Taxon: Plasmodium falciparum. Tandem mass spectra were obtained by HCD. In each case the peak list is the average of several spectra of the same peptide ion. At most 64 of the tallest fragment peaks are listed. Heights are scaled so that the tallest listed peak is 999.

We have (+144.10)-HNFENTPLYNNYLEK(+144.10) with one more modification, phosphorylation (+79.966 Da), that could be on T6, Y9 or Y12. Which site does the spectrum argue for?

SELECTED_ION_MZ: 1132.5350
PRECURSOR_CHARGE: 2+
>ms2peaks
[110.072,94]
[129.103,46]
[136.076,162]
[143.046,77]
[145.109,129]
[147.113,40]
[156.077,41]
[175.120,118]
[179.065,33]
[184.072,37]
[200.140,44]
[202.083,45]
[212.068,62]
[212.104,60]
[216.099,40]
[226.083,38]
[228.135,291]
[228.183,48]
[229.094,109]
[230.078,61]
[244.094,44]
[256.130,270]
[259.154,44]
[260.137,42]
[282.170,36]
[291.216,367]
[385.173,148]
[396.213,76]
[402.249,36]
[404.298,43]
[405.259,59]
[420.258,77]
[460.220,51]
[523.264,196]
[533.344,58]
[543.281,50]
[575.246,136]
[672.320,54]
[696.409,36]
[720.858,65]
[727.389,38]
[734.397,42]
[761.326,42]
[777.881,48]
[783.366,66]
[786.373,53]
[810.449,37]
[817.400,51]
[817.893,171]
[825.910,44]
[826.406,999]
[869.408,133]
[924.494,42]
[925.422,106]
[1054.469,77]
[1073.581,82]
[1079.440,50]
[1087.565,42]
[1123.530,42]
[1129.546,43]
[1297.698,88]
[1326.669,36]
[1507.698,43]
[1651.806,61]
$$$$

The modified site is T6, giving (+144.10)-HNFENT(+79.97)PLYNNYLEK(+144.10). Compatible with y7+ at 1087.565 and y9+ at 1297.698: T6. Not compatible: Y9. T6 fits y6+ at 924.494, y7+ at 1087.565 and y9+ at 1297.698; the alternative, Y12, fails to.

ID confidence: 0.99
Peaks accounted for: 291.216 [y1+], 136.076 [imm. Y], 869.408 [b6-H3PO4+], 145.109 [whole tag], 110.072 [imm. H], 1297.698 [y9+], 420.258 [y2+], 396.213 [b2+], 533.344 [y3+], 672.320 [b4+], 786.373 [b5+], 543.281 [b3+], 924.494 [y6+], 1087.565 [y7+], 1123.530 [prec-H2O++], 810.449 [y5+], 696.409 [y4+], 282.170 [b1+], 402.249 [y2-H2O+]